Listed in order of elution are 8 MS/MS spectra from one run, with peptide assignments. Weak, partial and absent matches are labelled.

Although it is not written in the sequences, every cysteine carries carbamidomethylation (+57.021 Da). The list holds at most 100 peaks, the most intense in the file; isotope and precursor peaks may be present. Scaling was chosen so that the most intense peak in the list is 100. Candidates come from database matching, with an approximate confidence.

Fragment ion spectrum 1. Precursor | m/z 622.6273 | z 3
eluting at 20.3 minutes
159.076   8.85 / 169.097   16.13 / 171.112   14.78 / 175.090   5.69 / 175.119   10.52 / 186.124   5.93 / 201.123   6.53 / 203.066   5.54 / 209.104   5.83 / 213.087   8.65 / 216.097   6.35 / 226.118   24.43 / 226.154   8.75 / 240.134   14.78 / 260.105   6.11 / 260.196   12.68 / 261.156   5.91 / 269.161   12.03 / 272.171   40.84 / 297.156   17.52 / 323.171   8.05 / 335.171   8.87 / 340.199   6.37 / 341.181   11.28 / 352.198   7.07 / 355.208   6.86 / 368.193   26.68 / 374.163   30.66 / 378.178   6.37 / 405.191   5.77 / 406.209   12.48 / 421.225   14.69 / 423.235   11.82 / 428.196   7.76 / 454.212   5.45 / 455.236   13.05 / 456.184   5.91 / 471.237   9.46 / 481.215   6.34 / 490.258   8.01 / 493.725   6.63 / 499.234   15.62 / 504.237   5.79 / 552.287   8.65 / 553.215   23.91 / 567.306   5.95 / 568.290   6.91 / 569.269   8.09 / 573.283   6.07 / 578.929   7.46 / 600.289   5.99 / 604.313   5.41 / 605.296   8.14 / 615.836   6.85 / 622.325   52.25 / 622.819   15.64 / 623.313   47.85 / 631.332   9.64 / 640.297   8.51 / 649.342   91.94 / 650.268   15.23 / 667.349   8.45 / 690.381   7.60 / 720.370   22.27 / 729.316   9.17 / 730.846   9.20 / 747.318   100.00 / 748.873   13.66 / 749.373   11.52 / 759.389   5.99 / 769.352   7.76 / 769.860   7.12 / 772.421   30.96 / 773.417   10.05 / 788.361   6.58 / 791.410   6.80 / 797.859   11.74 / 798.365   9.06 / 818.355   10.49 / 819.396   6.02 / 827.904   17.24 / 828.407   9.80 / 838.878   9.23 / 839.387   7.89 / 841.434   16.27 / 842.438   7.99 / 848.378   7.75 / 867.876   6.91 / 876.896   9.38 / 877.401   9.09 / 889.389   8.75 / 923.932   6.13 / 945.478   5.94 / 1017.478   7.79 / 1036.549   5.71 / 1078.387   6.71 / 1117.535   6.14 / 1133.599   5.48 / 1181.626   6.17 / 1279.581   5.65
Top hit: LGTGGGGSPDKS(ph)PSAQELK [fairly high, 90%]
Mods: phosphorylation on S12; Molecular formula: C74H125N22O32P; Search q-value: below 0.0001; Observed mass: 1864.860 Da
Identified fragments: 260.196 -> y2; 772.421 -> y7; 1279.581 -> y11; 640.297 -> y11^2; 769.352 -> y15^2; 797.859 -> y16^2; 848.378 -> y17^2; 876.896 -> y18^2; 171.112 -> b2; 841.434 -> y8-H3PO4; 421.225 -> y8-H3PO4^2; 1181.626 -> y11-H3PO4; 720.370 -> y15-H3PO4^2; 748.873 -> y16-H3PO4^2; 827.904 -> y18-H3PO4^2; 867.876 -> y18-H2O^2; 368.193 -> b5-H2O; 569.269 -> b8-H2O; 216.097 -> int. GTG; 341.181 -> int. PDK; 749.373 -> y16-H3PO4^2 iso1; 769.860 -> y15^2 iso1; 798.365 -> y16^2 iso1; 828.407 -> y18-H3PO4^2 iso1; 842.438 -> y8-H3PO4 iso1; 877.401 -> y18^2 iso1

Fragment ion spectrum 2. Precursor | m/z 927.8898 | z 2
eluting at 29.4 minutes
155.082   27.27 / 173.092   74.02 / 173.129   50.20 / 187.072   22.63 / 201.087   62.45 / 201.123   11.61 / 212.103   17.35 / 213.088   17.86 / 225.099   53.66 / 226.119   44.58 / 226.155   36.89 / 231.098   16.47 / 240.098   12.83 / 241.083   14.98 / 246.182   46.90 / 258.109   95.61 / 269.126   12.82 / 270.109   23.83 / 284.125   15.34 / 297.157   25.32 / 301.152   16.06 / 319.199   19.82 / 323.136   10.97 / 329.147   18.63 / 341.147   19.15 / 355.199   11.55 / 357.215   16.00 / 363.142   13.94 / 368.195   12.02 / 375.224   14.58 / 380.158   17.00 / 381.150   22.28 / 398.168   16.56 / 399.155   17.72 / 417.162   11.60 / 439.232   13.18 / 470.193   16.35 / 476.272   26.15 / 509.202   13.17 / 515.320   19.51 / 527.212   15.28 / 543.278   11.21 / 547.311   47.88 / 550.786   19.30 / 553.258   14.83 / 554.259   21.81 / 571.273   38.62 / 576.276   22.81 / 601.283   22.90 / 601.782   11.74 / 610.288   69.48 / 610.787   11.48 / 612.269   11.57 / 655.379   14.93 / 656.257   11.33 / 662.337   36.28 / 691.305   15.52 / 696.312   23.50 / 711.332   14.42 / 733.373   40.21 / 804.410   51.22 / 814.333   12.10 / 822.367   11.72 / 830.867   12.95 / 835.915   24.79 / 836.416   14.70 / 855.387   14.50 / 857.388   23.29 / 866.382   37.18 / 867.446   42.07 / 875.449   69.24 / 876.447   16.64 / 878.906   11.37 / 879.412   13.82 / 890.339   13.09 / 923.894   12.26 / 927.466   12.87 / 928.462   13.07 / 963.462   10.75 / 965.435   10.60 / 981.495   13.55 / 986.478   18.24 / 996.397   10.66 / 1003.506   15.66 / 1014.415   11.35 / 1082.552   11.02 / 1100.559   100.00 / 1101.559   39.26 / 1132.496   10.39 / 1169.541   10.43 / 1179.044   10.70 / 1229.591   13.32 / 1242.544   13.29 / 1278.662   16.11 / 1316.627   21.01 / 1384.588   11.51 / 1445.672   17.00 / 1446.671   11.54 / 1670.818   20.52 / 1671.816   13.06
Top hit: SHSS(ph)PSLNPDAS(ph)PVTAK [low, 50%]; alternatively SHSSPS(ph)LNPDAS(ph)PVTAK [very low, 20%]; alternatively SHS(ph)SPSLNPDAS(ph)PVTAK [very low, 10%]; alternatively S(ph)HSSPSLNPDAS(ph)PVTAK [very low, 10%]
Too few site-determining ions to place the modification firmly.
Observed mass: 1853.765 Da
Identified fragments for the leading candidate: 319.199 -> y3; 515.320 -> y5; 965.435 -> y9; 225.099 -> b2; 890.339 -> b8; 201.123 -> y2-NH3; 655.379 -> y7-H3PO4; 981.495 -> y10-H3PO4; 1278.662 -> y13-H3PO4; 1445.672 -> y14-H3PO4; 381.150 -> b4-H3PO4; 878.906 -> parent-H3PO4^2; 879.412 -> parent-H3PO4^2 iso1; 1446.671 -> y14-H3PO4 iso1

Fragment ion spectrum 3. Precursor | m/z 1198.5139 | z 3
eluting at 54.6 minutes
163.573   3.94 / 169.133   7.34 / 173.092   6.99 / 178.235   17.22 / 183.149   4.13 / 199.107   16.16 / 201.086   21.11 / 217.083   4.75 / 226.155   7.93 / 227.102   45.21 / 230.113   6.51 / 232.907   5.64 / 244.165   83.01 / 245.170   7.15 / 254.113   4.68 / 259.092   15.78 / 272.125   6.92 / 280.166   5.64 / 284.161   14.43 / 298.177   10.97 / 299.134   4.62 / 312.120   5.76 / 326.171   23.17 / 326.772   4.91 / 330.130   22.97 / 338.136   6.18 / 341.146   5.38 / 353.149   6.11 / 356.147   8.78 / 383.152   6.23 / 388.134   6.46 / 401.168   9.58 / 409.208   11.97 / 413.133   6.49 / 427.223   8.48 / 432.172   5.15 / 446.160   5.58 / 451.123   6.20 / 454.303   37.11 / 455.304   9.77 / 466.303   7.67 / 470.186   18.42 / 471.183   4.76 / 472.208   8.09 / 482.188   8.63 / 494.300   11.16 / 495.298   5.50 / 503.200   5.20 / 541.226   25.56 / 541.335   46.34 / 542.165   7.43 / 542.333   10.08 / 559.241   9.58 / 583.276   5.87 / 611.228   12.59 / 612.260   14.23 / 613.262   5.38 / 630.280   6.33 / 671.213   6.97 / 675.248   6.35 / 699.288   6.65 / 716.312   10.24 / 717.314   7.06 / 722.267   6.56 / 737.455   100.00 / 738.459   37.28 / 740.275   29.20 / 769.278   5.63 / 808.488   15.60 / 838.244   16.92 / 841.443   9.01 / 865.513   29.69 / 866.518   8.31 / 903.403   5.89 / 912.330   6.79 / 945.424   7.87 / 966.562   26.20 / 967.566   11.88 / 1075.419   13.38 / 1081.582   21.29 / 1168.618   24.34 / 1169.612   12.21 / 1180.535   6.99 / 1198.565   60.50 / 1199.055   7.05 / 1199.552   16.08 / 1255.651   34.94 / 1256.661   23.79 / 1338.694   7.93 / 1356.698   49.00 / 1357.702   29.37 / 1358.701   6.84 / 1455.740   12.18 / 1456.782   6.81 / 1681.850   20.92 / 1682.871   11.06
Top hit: AEEAASASADGDPS(ph)GEEEEPEVTSSDTGAPVSPLPK [high, 98%]
Mods: phosphorylation on S14; Molecular formula: C144H226N37O68P; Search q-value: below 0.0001; Observed mass: 3592.520 Da
Identified fragments: 244.165 -> y2; 454.303 -> y4; 541.335 -> y5; 737.455 -> y7; 808.488 -> y8; 865.513 -> y9; 966.562 -> y10; 1081.582 -> y11; 1168.618 -> y12; 1255.651 -> y13; 1356.698 -> y14; 1681.850 -> y17; 841.443 -> y17^2; 201.086 -> b2; 330.130 -> b3; 401.168 -> b4; 472.208 -> b5; 559.241 -> b6; 630.280 -> b7; 1075.419 -> b12; 226.155 -> y2-H2O; 1338.694 -> y14-H2O; 312.120 -> b3-H2O; 383.152 -> b4-H2O; 541.226 -> b6-H2O; 612.260 -> b7-H2O; 699.288 -> b8-H2O; 173.092 -> a2; 199.107 -> int. EP-CO; 217.083 -> int. DT; 227.102 -> int. EP; 230.113 -> int. AAS; 254.113 -> int. EAA-H2O; 259.092 -> int. EE; 272.125 -> int. EAA; 280.166 -> int. SPL-H2O; 284.161 -> int. PVS; 298.177 -> int. SPL; 326.171 -> int. PEV; 338.136 -> int. EEP-H2O; 356.147 -> int. EEP; 388.134 -> int. EEE; 451.123 -> int. PS(ph)GE; 494.300 -> int. PVSPL; 245.170 -> y2 iso1; 455.304 -> y4 iso1; 495.298 -> int. PVSPL iso1; 542.333 -> y5 iso1; 613.262 -> b7-H2O iso1; 738.459 -> y7 iso1; 866.518 -> y9 iso1; 967.566 -> y10 iso1; 1169.612 -> y12 iso1; 1256.661 -> y13 iso1; 1357.702 -> y14 iso1; 1358.701 -> y14 iso2

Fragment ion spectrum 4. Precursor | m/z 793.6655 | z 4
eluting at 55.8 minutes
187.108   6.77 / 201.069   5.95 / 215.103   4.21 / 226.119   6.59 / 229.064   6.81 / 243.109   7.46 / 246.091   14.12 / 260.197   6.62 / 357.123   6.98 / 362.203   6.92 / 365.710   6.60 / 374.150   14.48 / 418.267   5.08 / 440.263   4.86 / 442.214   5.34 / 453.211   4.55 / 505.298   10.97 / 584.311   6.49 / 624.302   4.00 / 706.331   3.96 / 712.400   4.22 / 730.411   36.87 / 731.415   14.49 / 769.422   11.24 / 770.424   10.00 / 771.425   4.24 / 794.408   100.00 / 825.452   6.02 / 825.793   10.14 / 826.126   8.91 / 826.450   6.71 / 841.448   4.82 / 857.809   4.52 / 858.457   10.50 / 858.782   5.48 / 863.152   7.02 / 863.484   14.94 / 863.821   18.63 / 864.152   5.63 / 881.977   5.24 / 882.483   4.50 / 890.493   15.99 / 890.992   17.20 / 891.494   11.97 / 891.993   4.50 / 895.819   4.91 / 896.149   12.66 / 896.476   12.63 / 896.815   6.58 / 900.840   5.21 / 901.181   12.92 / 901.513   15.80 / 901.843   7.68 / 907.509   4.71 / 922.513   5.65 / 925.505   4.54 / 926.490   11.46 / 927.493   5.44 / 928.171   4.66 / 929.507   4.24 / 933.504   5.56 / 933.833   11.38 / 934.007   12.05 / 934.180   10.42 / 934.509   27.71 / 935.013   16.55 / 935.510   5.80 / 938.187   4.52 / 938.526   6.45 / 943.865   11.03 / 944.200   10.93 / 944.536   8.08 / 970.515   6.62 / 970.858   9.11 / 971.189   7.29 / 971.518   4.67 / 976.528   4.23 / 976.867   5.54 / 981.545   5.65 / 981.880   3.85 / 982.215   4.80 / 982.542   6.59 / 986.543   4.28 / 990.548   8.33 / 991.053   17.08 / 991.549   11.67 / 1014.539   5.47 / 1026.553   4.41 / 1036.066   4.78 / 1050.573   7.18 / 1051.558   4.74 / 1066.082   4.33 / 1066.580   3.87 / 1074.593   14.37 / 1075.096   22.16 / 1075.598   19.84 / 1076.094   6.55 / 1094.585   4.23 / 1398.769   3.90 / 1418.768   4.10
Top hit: MNQLLS(ph)RTPALSPQRPLTTQQPQSGTLK [medium, 70%]; alternatively MNQLLSRT(ph)PALSPQRPLTTQQPQSGTLK [very low, 30%]
Too few site-determining ions to place the modification firmly.
Observed mass: 3170.633 Da
Identified fragments for the leading candidate: 260.197 -> y2; 418.267 -> y4; 505.298 -> y5; 730.411 -> y7; 365.710 -> y7^2; 1398.769 -> y13; 890.493 -> y16^2; 934.007 -> y17^2; 990.548 -> y18^2; 1074.593 -> y20^2; 933.504 -> y25^3; 246.091 -> b2; 374.150 -> b3; 712.400 -> y7-H2O; 841.448 -> y8-NH3; 769.422 -> y14-NH3^2; 881.977 -> y16-NH3^2; 981.545 -> y18-H2O^2; 1066.082 -> y20-NH3^2; 229.064 -> b2-NH3; 357.123 -> b3-NH3; 453.211 -> b7-H2O^2; 926.490 -> b8-H3PO4; 1094.585 -> b10-H3PO4; 226.119 -> int. PQ; 243.109 -> int. NQ; 731.415 -> y7 iso1; 882.483 -> y16-NH3^2 iso1; 890.992 -> y16^2 iso1; 891.494 -> y16^2 iso2; 891.993 -> y16^2 iso3; 927.493 -> b8-H3PO4 iso1; 933.833 -> y25^3 iso1; 991.053 -> y18^2 iso1; 991.549 -> y18^2 iso2; 1066.580 -> y20-NH3^2 iso1; 1075.096 -> y20^2 iso1; 1075.598 -> y20^2 iso2; 1076.094 -> y20^2 iso3

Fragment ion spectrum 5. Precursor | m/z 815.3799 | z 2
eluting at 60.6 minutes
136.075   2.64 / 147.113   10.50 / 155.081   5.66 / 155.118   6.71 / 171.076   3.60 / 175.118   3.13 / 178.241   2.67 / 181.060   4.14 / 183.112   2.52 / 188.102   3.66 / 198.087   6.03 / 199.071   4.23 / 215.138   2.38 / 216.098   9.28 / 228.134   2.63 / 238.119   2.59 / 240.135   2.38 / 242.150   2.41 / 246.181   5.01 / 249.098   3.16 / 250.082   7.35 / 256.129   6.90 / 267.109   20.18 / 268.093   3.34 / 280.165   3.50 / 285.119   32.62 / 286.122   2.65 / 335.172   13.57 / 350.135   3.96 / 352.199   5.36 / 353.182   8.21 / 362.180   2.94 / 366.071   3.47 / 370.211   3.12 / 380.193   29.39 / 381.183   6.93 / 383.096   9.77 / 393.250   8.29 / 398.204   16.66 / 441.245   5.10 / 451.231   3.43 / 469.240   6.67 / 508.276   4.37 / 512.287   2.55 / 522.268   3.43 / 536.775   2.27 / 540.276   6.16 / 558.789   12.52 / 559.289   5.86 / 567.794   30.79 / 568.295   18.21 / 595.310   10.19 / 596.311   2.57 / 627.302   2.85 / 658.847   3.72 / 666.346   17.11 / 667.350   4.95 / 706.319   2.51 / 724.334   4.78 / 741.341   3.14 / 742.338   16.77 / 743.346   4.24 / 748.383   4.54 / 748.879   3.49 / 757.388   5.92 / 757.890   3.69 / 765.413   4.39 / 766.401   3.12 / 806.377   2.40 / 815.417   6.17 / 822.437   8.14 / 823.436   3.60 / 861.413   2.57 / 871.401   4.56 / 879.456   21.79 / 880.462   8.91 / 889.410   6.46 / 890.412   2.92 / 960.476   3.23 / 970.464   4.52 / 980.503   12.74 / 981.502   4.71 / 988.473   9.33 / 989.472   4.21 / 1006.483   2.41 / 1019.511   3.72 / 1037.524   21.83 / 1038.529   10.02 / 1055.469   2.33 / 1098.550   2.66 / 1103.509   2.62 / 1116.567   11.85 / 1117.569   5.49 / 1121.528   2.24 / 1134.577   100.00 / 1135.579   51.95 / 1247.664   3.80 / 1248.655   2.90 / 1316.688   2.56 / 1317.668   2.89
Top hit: QSS(ph)LPGTGGVASDFVK [high, 99%]
Mods: phosphorylation on S3; Molecular formula: C67H109N18O27P; Observed mass: 1628.745 Da
Identified fragments: 147.113 -> y1; 246.181 -> y2; 393.250 -> y3; 508.276 -> y4; 595.310 -> y5; 666.346 -> y6; 765.413 -> y7; 822.437 -> y8; 879.456 -> y9; 980.503 -> y10; 1037.524 -> y11; 1134.577 -> y12; 567.794 -> y12^2; 1247.664 -> y13; 216.098 -> b2; 383.096 -> b3; 748.383 -> y7-NH3; 1019.511 -> y11-H2O; 1116.567 -> y12-H2O; 558.789 -> y12-H2O^2; 1316.688 -> y14-H3PO4; 658.847 -> y14-H3PO4^2; 742.338 -> y15-H2O^2; 198.087 -> b2-H2O; 199.071 -> b2-NH3; 285.119 -> b3-H3PO4; 366.071 -> b3-NH3; 398.204 -> b4-H3PO4; 188.102 -> a2; 806.377 -> parent-H2O^2; 155.081 -> int. PG; 228.134 -> int. GVA; 238.119 -> int. PGT-H2O; 256.129 -> int. PGT; 350.135 -> int. SDF; 469.240 -> int. PGTGGV; 286.122 -> b3-H3PO4 iso1; 559.289 -> y12-H2O^2 iso1; 568.295 -> y12^2 iso1; 596.311 -> y5 iso1; 667.350 -> y6 iso1; 823.436 -> y8 iso1; 880.462 -> y9 iso1; 981.502 -> y10 iso1; 1038.529 -> y11 iso1; 1117.569 -> y12-H2O iso1; 1135.579 -> y12 iso1

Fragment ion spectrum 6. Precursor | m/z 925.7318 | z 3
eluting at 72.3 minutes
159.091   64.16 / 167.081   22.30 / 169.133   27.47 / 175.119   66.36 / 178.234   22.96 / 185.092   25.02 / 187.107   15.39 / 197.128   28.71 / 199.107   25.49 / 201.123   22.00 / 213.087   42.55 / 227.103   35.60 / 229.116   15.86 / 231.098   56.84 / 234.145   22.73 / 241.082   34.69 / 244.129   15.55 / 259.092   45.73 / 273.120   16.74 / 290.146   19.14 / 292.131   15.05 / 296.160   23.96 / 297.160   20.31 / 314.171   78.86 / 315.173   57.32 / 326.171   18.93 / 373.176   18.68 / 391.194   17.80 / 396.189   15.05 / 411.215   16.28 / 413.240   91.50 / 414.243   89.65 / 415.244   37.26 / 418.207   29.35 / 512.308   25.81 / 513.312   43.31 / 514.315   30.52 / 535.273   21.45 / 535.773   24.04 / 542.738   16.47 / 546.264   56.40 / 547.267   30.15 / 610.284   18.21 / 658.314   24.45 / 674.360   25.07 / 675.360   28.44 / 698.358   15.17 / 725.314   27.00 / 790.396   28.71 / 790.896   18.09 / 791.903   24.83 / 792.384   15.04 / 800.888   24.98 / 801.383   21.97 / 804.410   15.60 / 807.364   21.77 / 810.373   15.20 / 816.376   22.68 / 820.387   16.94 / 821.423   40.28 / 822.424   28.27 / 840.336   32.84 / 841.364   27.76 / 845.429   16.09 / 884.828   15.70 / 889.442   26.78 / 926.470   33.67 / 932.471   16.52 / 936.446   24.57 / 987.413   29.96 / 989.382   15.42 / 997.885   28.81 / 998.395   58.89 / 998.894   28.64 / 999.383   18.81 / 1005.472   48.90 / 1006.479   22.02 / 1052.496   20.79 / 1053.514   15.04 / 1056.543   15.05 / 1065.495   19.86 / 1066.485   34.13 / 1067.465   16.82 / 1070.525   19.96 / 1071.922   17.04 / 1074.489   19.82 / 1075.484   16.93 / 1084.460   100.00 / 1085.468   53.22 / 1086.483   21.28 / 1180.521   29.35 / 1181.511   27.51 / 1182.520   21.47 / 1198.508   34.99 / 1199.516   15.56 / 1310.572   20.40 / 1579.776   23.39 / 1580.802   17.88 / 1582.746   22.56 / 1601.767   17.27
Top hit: TSQQNVSNASEGSTWNPFDDDNFSK [fairly high, 90%]
Mods: none; Molecular formula: C116H167N33O47; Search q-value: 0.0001; Observed mass: 2774.174 Da
Identified fragments: 234.145 -> y2; 610.284 -> y5; 725.314 -> y6; 840.336 -> y7; 987.413 -> y8; 1084.460 -> y9; 542.738 -> y9^2; 1198.508 -> y10; 658.314 -> b6; 159.091 -> immonium W; 1085.468 -> y9 iso1; 1199.516 -> y10 iso1

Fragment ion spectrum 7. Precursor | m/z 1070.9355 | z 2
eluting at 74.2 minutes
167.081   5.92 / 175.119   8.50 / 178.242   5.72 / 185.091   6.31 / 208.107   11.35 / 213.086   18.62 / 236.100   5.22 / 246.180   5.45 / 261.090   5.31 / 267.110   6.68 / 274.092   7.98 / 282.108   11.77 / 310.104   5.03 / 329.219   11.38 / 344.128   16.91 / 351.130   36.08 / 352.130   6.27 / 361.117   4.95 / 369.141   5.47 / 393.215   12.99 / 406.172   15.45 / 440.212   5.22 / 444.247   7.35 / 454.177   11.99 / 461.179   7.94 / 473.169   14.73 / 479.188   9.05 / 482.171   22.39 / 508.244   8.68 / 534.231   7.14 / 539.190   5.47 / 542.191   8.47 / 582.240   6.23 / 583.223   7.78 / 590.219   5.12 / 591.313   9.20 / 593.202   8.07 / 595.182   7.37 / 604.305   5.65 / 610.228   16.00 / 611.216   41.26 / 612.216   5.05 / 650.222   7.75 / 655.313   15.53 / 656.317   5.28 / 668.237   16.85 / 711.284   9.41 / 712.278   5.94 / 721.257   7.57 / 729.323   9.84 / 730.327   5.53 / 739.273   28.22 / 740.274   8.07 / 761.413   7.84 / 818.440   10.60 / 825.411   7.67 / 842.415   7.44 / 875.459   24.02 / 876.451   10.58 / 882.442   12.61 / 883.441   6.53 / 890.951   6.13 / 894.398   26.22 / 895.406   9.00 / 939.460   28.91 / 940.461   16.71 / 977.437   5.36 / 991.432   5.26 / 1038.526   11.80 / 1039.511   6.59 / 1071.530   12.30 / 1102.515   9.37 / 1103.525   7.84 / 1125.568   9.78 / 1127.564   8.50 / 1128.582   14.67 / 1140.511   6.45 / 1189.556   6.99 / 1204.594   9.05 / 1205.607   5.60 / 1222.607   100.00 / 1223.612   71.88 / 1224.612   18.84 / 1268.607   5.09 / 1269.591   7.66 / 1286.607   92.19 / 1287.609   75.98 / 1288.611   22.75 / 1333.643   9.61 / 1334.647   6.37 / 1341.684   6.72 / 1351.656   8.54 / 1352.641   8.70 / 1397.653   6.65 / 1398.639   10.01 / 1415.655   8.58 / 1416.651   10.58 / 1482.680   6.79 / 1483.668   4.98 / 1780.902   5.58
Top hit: GASS(ph)PDMEPSYGGGLFDM(ox)VK [fairly high, 85%]; alternatively GAS(ph)SPDMEPSYGGGLFDM(ox)VK [very low, 15%]
Too few site-determining ions to place the modification firmly.
Mods: phosphorylation on S4 and oxidation on M18; Molecular formula: C88H134N21O35PS2; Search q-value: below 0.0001; Observed mass: 2139.856 Da
Identified fragments for the leading candidate: 246.180 -> y2; 393.215 -> y3; 508.244 -> y4; 655.313 -> y5; 825.411 -> y7; 882.442 -> y8; 939.460 -> y9; 1102.515 -> y10; 1189.556 -> y11; 1286.607 -> y12; 1415.655 -> y13; 595.182 -> b6; 329.219 -> y3-CH4SO; 444.247 -> y4-CH4SO; 591.313 -> y5-CH4SO; 818.440 -> y8-CH4SO; 875.459 -> y9-CH4SO; 1038.526 -> y10-CH4SO; 1222.607 -> y12-CH4SO; 1268.607 -> y12-H2O; 1269.591 -> y12-NH3; 1351.656 -> y13-CH4SO; 1397.653 -> y13-H2O; 1398.639 -> y13-NH3; 344.128 -> int. PDM; 473.169 -> int. PDME; 656.317 -> y5 iso1; 883.441 -> y8 iso1; 940.461 -> y9 iso1; 1103.525 -> y10 iso1; 1223.612 -> y12-CH4SO iso1; 1224.612 -> y12-CH4SO iso2; 1287.609 -> y12 iso1; 1288.611 -> y12 iso2; 1416.651 -> y13 iso1

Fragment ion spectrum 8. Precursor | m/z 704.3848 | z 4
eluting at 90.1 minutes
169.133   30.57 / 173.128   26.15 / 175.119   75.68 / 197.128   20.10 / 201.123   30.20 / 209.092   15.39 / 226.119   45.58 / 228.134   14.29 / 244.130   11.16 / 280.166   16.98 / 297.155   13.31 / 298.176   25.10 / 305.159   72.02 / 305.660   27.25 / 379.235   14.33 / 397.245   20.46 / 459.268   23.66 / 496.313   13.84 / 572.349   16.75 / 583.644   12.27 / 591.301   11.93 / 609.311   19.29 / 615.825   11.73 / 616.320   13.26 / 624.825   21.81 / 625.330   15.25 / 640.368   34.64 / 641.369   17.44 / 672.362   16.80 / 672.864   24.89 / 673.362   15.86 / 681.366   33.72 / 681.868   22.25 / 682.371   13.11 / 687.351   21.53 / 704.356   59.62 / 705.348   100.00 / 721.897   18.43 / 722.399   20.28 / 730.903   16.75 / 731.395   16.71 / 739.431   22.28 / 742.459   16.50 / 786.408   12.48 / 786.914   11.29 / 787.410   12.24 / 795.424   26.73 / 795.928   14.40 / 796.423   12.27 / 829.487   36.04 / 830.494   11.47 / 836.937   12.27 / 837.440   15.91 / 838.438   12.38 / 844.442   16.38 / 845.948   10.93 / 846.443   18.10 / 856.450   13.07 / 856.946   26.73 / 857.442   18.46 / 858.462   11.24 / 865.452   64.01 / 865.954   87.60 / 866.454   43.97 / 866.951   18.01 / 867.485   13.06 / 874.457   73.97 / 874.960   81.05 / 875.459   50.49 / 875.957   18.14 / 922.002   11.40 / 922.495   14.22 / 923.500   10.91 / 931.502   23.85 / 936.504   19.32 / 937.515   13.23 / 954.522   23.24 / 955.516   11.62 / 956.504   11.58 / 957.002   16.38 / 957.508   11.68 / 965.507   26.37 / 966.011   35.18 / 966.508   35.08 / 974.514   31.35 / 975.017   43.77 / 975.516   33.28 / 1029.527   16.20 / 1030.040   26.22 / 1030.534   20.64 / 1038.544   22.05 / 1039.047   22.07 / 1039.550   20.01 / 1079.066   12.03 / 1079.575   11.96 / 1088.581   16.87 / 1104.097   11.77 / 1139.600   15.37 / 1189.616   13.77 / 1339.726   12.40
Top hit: DKPVTVVQSIGTEVIGTLRPDYRDR [high, 99%]
Mods: none; Molecular formula: C122H204N36O40; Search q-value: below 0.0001; Observed mass: 2813.510 Da
Identified fragments: 175.119 -> y1; 609.311 -> y4; 305.159 -> y4^2; 624.825 -> y10^2; 681.366 -> y11^2; 730.903 -> y12^2; 795.424 -> y13^2; 845.948 -> y14^2; 874.457 -> y15^2; 974.514 -> y17^2; 1038.544 -> y18^2; 244.130 -> b2; 640.368 -> b6; 739.431 -> b7; 867.485 -> b8; 954.522 -> b9; 591.301 -> y4-H2O; 615.825 -> y10-H2O^2; 672.362 -> y11-H2O^2; 721.897 -> y12-H2O^2; 836.937 -> y14-H2O^2; 837.440 -> y14-NH3^2; 865.452 -> y15-H2O^2; 865.954 -> y15-NH3^2; 922.002 -> y16-H2O^2; 922.495 -> y16-NH3^2; 965.507 -> y17-H2O^2; 966.011 -> y17-NH3^2; 1030.040 -> y18-NH3^2; 1079.066 -> y19-H2O^2; 226.119 -> b2-H2O; 722.399 -> b7-NH3; 936.504 -> b9-H2O; 169.133 -> int. PV-CO; 197.128 -> int. PV; 228.134 -> int. VQ; 280.166 -> int. PVT-H2O; 298.176 -> int. PVT; 397.245 -> int. PVTV; 496.313 -> int. PVTVV; 305.660 -> y4^2 iso1; 625.330 -> y10^2 iso1; 641.369 -> b6 iso1; 672.864 -> y11-H2O^2 iso1; 673.362 -> y11-H2O^2 iso2; 681.868 -> y11^2 iso1; 682.371 -> y11^2 iso2; 795.928 -> y13^2 iso1; 796.423 -> y13^2 iso2; 846.443 -> y14^2 iso1; 866.454 -> y15-NH3^2 iso1; 866.951 -> y15-NH3^2 iso2; 874.960 -> y15^2 iso1; 875.459 -> y15^2 iso2; 875.957 -> y15^2 iso3; 937.515 -> b9-H2O iso1; 966.508 -> y17-NH3^2 iso1; 975.017 -> y17^2 iso1; 975.516 -> y17^2 iso2; 1030.534 -> y18-NH3^2 iso1; 1039.047 -> y18^2 iso1; 1039.550 -> y18^2 iso2; 1079.575 -> y19-H2O^2 iso1
Another precursor seems to contribute: VTNDARENEMDENLEQVSGIIGNLR [z=4] - 201.123 -> b2; 459.268 -> y4; 572.349 -> y5; 742.459 -> y7; 829.487 -> y8

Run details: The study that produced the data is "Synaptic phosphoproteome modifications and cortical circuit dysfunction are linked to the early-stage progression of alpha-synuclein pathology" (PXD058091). Sample species: Mus musculus. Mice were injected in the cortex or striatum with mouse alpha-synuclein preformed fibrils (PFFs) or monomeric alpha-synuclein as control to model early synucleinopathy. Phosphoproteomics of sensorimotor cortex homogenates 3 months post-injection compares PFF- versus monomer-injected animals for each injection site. Sample conditions: strain: C57; material: sensorimotor cortex homogenate; treatment: alpha-synuclein preformed fibrils; time: 3 months post-injection; extract: phosphopeptide enrichment (PolyMAC). Digestion enzyme: trypsin. Spectra were acquired by HCD fragmentation; the instrument was Orbitrap Fusion Lumos.